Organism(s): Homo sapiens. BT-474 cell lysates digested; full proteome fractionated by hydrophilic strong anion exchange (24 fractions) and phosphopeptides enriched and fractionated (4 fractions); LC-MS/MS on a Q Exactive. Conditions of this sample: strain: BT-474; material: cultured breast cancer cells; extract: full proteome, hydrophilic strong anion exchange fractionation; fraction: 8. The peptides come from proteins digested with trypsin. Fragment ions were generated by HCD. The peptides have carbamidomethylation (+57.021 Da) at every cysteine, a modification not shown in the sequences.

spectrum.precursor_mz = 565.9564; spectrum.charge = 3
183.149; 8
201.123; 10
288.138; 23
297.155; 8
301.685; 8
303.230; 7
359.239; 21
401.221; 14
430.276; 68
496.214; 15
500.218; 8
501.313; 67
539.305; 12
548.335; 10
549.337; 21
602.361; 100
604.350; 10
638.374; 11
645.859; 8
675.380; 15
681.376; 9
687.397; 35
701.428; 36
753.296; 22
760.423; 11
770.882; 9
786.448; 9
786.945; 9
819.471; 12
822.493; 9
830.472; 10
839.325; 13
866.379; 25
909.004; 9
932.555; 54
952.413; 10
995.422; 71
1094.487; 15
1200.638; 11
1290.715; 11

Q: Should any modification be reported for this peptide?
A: The answer is yes: carbamylation on the N-terminus.

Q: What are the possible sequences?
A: [+43.0058]-LDSHPCLEVTAAALR
P(correct): 0.90

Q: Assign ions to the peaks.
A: 201.123 (int(VT)); 301.685 (y6++); 359.239 (y3); 430.276 (y4); 496.214 (b4); 500.218 (int(PCLE)); 501.313 (y5); 602.361 (y6); 701.428 (y7); 753.296 (b6); 830.472 (y8); 866.379 (b7); 995.422 (b8); 1094.487 (b9); 1200.638 (y11)

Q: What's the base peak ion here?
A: The m/z 602.361 peak is y6, meaning the last 6 residues (TAAALR), charge 1+.

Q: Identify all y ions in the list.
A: y3, y4, y5, y6, y7, y8 and y11.